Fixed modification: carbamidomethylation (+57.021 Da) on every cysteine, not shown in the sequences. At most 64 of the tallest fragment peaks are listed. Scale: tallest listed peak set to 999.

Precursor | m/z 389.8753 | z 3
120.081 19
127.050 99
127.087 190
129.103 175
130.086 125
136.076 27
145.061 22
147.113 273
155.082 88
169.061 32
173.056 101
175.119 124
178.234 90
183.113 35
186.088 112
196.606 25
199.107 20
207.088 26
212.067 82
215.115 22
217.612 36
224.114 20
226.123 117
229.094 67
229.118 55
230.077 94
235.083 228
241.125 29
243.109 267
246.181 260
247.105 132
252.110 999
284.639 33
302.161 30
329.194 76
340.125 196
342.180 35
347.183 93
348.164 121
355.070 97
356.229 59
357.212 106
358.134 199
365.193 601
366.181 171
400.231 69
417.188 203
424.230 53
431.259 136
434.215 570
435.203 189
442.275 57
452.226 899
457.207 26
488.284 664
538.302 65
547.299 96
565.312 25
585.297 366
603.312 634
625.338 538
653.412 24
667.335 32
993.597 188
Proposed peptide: NHLSIDGGQVK, confident
Modifications: none
Elemental formula: C49H82N16O17
Matched intensity: 72%
Bonds covered: 8 of 10
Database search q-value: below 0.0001
Protein's organism: Trichoplusia ni
Precursor neutral mass: 1166.604 Da
Order not fixed by the main ion series: N1-H2, G8-Q9
Peak labels:
mz,ion
129.103,y1-H2O
130.086,y1-NH3
145.061,internal DG-CO
147.113,y1
173.056,internal DG
186.088,internal GQ
217.612,b4-H2O^2
224.114,a2
229.118,internal ID
230.077,internal DGG
235.083,b2-NH3
243.109,internal GGQ
246.181,y2
252.110,b2
302.161,y6^2
342.180,internal GGQV
347.183,b3-H2O
348.164,b3-NH3
356.229,y3-H2O
357.212,y3-NH3
358.134,internal DGGQ
365.193,b3
424.230,a4
431.259,y4
434.215,b4-H2O
435.203,b4-NH3
452.226,b4
488.284,y5
547.299,b5-H2O
565.312,b5
585.297,y6-H2O
603.312,y6

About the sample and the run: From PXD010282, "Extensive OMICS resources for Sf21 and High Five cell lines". The study's record names Spodoptera frugiperda and Trichoplusia ni. Recorded for this sample: strain: High Five; material: cells; extract: tryptic peptides, high pH reversed-phase prefractionated; method: MaxQuant Andromeda peak list, HCD FTMS. Cleaved with trypsin. Multiply charged fragments may be listed at their singly charged m/z, since the data were charge-deconvoluted.